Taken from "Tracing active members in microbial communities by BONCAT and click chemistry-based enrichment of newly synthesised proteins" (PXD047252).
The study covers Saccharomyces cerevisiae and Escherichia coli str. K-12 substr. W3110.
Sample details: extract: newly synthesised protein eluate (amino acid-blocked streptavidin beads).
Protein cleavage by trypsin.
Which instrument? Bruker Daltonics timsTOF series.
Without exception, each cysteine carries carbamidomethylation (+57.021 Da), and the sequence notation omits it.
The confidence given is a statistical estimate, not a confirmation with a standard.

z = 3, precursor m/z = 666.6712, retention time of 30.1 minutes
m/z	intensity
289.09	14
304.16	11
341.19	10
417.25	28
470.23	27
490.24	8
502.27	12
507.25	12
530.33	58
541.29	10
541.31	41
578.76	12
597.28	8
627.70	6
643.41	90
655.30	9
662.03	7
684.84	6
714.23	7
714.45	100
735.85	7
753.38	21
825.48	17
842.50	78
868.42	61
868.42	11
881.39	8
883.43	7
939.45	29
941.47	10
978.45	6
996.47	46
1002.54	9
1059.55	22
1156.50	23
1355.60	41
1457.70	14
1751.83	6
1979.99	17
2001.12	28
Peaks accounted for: 304.16 is y2 +ER | 417.25 is y3 +I | 530.33 is y4 +L | 643.41 is y5 +L | 714.45 is y6 +A | 842.50 is y7 +Q | 1002.54 is y8 +C | 1059.55 is y9 +G | 1457.70 is y13 | 341.19 is b3 +RPS | 541.31 is b5 +LS | 753.38 is b7 +PD | 868.42 is b8 +D | 939.45 is b9 +A | 470.23 is b9(2+) | 996.47 is b10 +G | 1156.50 is b11 +C | 578.76 is b11(2+) | 1355.60 is b13 +QA | 825.48 is y7-NH3 | 978.45 is b10-H2O | 289.09 is internal CQ
Call: RPSLSPDDAGCQALLIER [99%]
Formula: C83H140N26O29S
Monoisotopic mass: 1997.0000 Da
Bond coverage: 12 of 17
Organism: Escherichia coli